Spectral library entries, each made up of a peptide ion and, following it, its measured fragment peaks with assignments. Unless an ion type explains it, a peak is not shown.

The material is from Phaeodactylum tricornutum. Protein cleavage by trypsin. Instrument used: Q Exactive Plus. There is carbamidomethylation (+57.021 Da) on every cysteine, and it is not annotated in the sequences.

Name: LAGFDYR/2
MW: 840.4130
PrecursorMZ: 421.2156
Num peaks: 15
86.097 999 immonium L/I
88.040 41 immonium D
101.071 34 internal AG-CO
112.087 20 immonium R-NH3
120.080 160 immonium F
129.065 14 internal AG
136.075 73 immonium Y
157.133 181 a2
158.092 30 y1-NH3
175.118 143 y1
185.128 72 b2
321.154 38 y2-NH3
338.181 268 y2
657.295 86 y5
728.329 60 y6
Estimated confidence: 0.95

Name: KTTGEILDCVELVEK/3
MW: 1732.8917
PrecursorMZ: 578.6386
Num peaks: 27
129.102 955 y1-H2O
130.086 274 y1-NH3
133.043 270 immonium C(cam)
147.112 439 y1
258.143 412 y2-H2O
276.154 374 y2
288.118 160 internal TGE
342.202 267 internal ILD
375.223 328 y3
389.147 203 internal LDC
401.201 120 internal TGEI
488.307 345 y4
499.246 124 b5-H2O
502.235 140 internal ILDC
504.174 174 internal DCVE
517.260 502 b5
599.339 178 y5-H2O
602.351 226 a6
612.331 191 b6-H2O
617.348 661 y5
630.343 999 b6
716.419 429 y6
743.426 201 b7
858.456 260 b8
876.446 265 y7
991.474 357 y8
1018.487 113 b9
Estimated confidence: 0.99

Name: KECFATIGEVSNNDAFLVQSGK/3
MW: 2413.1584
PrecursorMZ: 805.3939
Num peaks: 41
186.123 269 y2-H2O
187.071 505 internal GE
187.106 313 y2-NH3
187.143 281 internal TI-CO
197.128 250 internal TI-H2O
202.081 227 internal SN
204.133 420 y2
215.138 197 internal TI
228.133 328 internal VQ
229.093 166 internal NN
233.164 176 internal FL-CO
240.133 273 b2-H2O
258.143 161 b2
261.157 202 internal FL
286.138 172 internal GEV
291.165 999 y3
300.154 190 internal IGE
316.126 166 internal SNN
401.214 399 y4-H2O
402.197 588 y4-NH3
419.223 759 y4
431.148 239 internal SNND
447.225 156 internal DAFL
518.291 933 y5
631.374 712 y6
636.280 221 b5
717.313 248 b13-NH3 2+
719.314 353 b6-H2O
737.322 516 b6
778.448 675 y7
832.398 273 b7-H2O
849.482 625 y8
850.402 464 b7
907.434 370 b8
964.505 391 y9
1036.473 935 b9
1078.551 320 y10
1135.544 325 b10
1192.589 220 y11
1262.588 256 y12-NH3
1279.613 376 y12
Estimated confidence: 0.99

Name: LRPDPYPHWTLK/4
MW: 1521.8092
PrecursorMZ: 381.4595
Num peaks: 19
110.071 528 immonium H
112.087 119 immonium R-NH3
129.102 960 y1-H2O
130.086 346 y1-NH3
136.075 999 immonium Y
147.112 540 y1
159.091 190 immonium W
175.118 641 b3-H2O 2+
233.128 237 b4-NH3 2+
253.164 561 b2-NH3
260.196 154 y2
270.191 203 b2
342.695 150 y5 2+
369.186 152 internal RPD
391.219 195 y6 2+
482.269 459 b4
547.316 166 y4
579.324 252 b5
781.427 153 y6
Estimated confidence: 0.99